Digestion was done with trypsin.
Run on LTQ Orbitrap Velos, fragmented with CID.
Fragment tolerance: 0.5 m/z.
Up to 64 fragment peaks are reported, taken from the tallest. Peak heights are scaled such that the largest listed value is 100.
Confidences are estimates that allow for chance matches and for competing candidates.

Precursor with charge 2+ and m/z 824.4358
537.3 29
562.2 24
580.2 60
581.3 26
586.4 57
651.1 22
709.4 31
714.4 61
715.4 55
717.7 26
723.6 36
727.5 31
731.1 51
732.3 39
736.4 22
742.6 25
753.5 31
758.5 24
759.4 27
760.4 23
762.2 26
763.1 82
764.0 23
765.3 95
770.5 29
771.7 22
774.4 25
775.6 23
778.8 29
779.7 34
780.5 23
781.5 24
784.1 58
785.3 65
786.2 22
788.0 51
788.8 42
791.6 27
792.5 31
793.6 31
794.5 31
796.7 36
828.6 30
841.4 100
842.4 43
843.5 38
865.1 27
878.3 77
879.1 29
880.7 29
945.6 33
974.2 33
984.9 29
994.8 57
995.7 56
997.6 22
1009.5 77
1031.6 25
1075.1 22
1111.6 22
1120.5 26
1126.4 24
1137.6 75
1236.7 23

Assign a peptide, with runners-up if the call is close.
{"ALINVQMLNNSGFAR": "99%"}

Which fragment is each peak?
ion	m/z
y5	537.3
y6 +N	651.1
y7 +N	765.3
y8 +L	878.3
y9 +M	1009.5
y10 +Q	1137.6
y11 +V	1236.7
b7	770.5
b9 +LN	997.6
b10 +N	1111.6
y10-NH3	1120.5

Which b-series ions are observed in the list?
b7, b9 and b10.

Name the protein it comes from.
Synchronized import protein 1 (SYO1, Q07395), residues 469 to 483.

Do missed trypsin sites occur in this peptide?
Count: 0.